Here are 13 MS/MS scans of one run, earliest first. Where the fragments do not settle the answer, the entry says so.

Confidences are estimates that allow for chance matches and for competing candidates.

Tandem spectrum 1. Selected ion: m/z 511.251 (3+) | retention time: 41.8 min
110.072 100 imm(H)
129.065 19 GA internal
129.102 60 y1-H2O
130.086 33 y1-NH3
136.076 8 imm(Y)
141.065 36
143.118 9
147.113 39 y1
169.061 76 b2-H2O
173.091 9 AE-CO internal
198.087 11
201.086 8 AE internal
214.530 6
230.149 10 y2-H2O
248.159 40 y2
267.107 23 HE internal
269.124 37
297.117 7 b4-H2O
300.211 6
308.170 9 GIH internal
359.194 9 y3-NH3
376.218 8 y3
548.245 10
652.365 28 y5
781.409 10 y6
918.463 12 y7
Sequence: EGGAEGIHEYLQTK (prob. 0.90)
PTMs: none | Precursor neutral mass: 1530.731 Da

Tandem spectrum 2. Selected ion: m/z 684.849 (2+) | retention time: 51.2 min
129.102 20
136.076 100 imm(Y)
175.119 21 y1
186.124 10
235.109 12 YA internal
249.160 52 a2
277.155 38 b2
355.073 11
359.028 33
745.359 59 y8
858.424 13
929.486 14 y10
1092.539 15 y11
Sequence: YIYAIGGNAEAAR (prob. 0.90)
PTMs: none | Precursor neutral mass: 1367.683 Da

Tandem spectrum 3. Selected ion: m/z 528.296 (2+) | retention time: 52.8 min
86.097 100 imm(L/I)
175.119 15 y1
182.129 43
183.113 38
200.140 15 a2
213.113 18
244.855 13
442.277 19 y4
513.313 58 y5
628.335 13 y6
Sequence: QVSLDAPLGR (prob. 0.90)
PTMs: none | Precursor neutral mass: 1054.577 Da

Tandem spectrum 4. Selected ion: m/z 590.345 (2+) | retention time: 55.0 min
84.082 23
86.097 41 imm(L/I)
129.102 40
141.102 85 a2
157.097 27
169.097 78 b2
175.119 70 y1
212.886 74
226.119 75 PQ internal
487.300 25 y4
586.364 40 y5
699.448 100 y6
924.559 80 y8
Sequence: APSPQLVAQLR (prob. 0.99)
PTMs: none | Precursor neutral mass: 1178.675 Da

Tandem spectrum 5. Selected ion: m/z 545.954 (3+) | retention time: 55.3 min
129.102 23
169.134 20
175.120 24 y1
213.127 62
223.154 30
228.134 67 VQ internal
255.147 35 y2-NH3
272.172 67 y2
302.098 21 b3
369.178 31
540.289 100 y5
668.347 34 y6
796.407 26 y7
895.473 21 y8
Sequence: EGDIVAGVVQQGPNPR (prob. 0.90)
PTMs: none | Precursor neutral mass: 1634.840 Da

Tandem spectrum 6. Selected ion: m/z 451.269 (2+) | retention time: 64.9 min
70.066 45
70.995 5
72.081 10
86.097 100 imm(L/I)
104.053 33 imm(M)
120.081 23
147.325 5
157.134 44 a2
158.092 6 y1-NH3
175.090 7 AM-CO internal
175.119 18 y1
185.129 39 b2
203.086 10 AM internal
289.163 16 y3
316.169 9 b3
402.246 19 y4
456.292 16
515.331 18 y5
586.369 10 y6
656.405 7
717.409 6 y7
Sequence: LAMAILGGR (prob. 0.99)
PTMs: none | Precursor neutral mass: 900.523 Da

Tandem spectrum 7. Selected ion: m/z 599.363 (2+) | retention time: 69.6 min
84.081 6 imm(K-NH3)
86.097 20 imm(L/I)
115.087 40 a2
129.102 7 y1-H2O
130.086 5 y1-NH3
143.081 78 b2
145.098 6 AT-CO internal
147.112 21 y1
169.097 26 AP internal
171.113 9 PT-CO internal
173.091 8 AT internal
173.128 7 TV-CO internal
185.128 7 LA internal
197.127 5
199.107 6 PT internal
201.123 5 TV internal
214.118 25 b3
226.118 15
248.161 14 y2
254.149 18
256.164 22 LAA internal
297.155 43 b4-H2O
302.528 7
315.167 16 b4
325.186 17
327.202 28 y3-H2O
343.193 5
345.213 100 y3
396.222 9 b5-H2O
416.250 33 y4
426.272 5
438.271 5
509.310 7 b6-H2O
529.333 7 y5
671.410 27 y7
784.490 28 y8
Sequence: AAATVLAALAPTK (prob. 0.99)
PTMs: none | Precursor neutral mass: 1196.711 Da

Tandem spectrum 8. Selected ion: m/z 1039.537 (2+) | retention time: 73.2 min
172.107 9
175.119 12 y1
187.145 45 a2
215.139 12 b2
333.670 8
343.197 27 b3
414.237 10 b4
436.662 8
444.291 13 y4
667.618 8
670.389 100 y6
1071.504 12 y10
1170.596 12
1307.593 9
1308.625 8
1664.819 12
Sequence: TIQAPIFHVNGDDPEAVVR (prob. 0.90)
PTMs: none | Precursor neutral mass: 2077.059 Da

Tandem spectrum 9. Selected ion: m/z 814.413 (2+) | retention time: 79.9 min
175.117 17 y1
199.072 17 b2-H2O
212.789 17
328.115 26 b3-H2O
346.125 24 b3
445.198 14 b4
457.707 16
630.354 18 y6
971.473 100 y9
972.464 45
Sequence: DTEVLVPEDGADLVR (prob. 0.90)
PTMs: none | Precursor neutral mass: 1626.811 Da

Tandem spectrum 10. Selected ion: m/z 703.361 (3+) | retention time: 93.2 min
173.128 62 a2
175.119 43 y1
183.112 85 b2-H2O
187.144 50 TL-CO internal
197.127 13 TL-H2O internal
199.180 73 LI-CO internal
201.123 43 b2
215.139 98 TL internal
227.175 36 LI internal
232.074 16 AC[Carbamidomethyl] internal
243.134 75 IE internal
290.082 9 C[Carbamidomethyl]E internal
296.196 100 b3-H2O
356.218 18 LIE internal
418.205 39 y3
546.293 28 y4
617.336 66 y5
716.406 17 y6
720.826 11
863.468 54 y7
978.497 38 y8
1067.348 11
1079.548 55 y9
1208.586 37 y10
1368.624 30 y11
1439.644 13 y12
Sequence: VTLIELAC[Carbamidomethyl]ETDFVAKNER (prob. 0.50); or VTLLELAC[Carbamidomethyl]ETDFVAKNER (prob. 0.50)
The sequence fits with Ile and with Leu.
Precursor neutral mass: 2107.061 Da

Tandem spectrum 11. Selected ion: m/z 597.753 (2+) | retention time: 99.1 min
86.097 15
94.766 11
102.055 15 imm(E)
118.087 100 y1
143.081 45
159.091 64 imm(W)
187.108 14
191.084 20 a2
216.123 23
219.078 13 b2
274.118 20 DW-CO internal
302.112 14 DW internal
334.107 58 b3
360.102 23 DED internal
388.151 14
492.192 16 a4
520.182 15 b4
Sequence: SMDWVDEDVV (prob. 0.90)
PTMs: none | Precursor neutral mass: 1193.491 Da

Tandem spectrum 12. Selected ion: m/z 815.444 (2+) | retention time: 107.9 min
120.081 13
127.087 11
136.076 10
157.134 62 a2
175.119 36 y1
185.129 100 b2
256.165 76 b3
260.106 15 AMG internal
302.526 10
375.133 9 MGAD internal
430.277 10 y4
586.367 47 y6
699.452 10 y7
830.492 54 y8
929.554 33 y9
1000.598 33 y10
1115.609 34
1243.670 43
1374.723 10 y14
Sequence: ALAMGADAVMLGVALAR (prob. 0.99)
PTMs: none | Precursor neutral mass: 1628.873 Da

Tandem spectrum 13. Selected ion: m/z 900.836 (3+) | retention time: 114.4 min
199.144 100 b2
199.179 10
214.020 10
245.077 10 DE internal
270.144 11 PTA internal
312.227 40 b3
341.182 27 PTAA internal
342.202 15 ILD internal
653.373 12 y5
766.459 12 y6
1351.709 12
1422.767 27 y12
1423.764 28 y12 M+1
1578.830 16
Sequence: VVILDEPTAALGVAQTEQVLHLVER (prob. 0.90)
PTMs: none | Precursor neutral mass: 2699.486 Da

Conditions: The sample analysed here came from Microbacterium sp. LEw-1055. Sample details: strain: Viu22. Enzyme: trypsin. Mass spectrometer: Q Exactive HF.